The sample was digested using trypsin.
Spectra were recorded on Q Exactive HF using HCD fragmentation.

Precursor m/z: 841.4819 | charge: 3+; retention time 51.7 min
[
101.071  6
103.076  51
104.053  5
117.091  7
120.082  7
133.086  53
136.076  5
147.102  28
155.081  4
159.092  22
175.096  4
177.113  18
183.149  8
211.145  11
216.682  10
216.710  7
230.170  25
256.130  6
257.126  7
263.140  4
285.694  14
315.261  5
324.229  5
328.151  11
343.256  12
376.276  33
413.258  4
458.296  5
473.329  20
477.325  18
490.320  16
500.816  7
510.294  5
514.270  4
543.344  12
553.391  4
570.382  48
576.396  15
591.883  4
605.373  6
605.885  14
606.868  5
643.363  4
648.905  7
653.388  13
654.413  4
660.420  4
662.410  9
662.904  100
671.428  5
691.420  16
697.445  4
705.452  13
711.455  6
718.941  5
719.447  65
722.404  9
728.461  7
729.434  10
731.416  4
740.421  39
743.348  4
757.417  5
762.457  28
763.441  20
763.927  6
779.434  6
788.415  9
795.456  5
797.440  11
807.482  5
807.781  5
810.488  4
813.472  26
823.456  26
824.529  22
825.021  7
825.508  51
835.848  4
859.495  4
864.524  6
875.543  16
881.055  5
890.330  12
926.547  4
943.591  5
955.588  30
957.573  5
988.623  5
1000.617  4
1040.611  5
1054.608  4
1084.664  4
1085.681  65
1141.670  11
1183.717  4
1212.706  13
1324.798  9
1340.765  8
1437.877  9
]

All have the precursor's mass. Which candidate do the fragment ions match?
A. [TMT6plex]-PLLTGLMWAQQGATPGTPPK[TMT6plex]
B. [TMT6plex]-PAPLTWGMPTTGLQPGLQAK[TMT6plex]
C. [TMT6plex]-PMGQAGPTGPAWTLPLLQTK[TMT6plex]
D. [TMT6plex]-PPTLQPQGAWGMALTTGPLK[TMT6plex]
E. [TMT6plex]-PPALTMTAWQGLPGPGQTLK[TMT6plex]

[TMT6plex]-PLLTGLMWAQQGATPGTPPK[TMT6plex], listed as A. For the b and y ions, the match counts are 16 for A, 1 for B, 3 for C, 1 for D and 3 for E.

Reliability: 99%
Fragment ions: 101.071 (immonium Q), 104.053 (immonium M), 159.092 (immonium W), 230.170 (tag ion), 256.130 (internal TPG), 257.126 (internal QGA), 285.694 (y3^2+), 376.276 (y1), 413.258 (y6^2+), 473.329 (y2), 553.391 (b3), 570.382 (y3), 654.413 (y4-NH3), 671.428 (y4), 711.455 (b5), 728.461 (y5), 807.482 (y6-H2O), 825.508 (y6), 926.547 (y7), 955.588 (b7), 1054.608 (y9), 1141.670 (b8), 1212.706 (b9), 1340.765 (b10)